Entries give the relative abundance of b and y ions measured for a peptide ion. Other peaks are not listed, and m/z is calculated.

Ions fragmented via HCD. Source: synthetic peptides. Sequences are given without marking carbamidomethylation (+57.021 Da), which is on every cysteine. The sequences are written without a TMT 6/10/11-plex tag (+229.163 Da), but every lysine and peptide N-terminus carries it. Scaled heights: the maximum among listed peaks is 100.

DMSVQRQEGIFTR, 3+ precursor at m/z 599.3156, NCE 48
BEGIN PEAKS
175.119	100% y1
276.167	14% y2
345.197	70% b1
423.235	14% y3
473.753	8% b6²⁺
476.238	45% b2
537.782	5% b7²⁺
563.270	76% b3
593.341	22% y5
602.303	15% b8²⁺
630.814	16% b9²⁺
662.338	20% b4
687.356	2% b10²⁺
722.383	8% y6
726.375	2% y12²⁺
790.397	9% b5
850.442	5% y7
946.498	2% b6
END PEAKS

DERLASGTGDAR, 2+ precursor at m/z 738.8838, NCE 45
BEGIN PEAKS
175.119	26% y1
246.156	100% y2
345.197	11% b1
474.240	5% b2
502.268	2% y10²⁺
566.789	7% y11²⁺
576.274	2% y6
616.309	6% b10²⁺
630.341	3% b3
663.306	3% y7
734.343	4% y8
847.427	4% y9
1116.585	2% b9
1231.612	3% b10
END PEAKS

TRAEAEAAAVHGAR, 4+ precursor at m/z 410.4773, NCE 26
BEGIN PEAKS
175.119	3% y1
220.622	48% y4²⁺
246.156	1% y2
270.156	6% y5²⁺
303.178	37% y3
305.675	2% y6²⁺
341.193	1% y7²⁺
376.712	2% y8²⁺
440.236	39% y4
441.233	8% y9²⁺
444.243	7% b6²⁺
446.244	5% b11³⁺
465.251	2% b12³⁺
476.752	2% y10²⁺
479.761	18% b7²⁺
515.280	46% b8²⁺
539.305	5% y5
541.273	1% y11²⁺
550.799	100% b9²⁺
600.333	36% b10²⁺
610.342	3% y6
1100.590	6% b9
END PEAKS

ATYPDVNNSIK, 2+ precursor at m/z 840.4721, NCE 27
BEGIN PEAKS
301.207	51% b1
376.276	73% y1
402.255	53% b2
489.360	15% y2
558.317	12% y8²⁺
565.318	100% b3
576.392	14% y3
639.848	6% y9²⁺
662.371	2% b4
690.435	9% y4
777.398	51% b5
804.478	14% y5
876.466	8% b6
903.546	34% y6
990.509	3% b7
1018.573	3% y7
1104.552	3% b8
1115.626	43% y8
1191.584	4% b9
1278.689	7% y9
1304.668	5% b10
1379.737	6% y10
END PEAKS

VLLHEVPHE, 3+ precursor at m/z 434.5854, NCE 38
BEGIN PEAKS
148.060	10% y1
285.119	41% y2
329.239	60% b1
346.736	54% b4²⁺
374.175	6% y6²⁺
382.172	49% y3
411.258	78% b5²⁺
442.323	100% b2
460.792	17% b6²⁺
481.241	4% y4
509.318	3% b7²⁺
555.407	96% b3
610.283	3% y5
692.466	8% b4
747.342	2% y6
821.508	8% b5
920.577	2% b6
END PEAKS

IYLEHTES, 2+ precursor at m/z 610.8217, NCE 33
BEGIN PEAKS
336.140	5% y3
343.254	9% b1
443.255	86% b5²⁺
473.199	9% y4
493.779	56% b6²⁺
506.318	9% b2
558.300	38% b7²⁺
619.402	21% b3
748.444	100% b4
885.503	16% b5
END PEAKS

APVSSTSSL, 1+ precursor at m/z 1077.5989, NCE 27
BEGIN PEAKS
301.207	74% b1
306.166	1% y3
398.260	7% b2
407.214	1% y4
494.246	2% y5
497.328	50% b3
581.278	5% y6
584.361	31% b4
671.393	28% b5
772.440	35% b6
777.399	100% y8
859.472	34% b7
946.504	31% b8
END PEAKS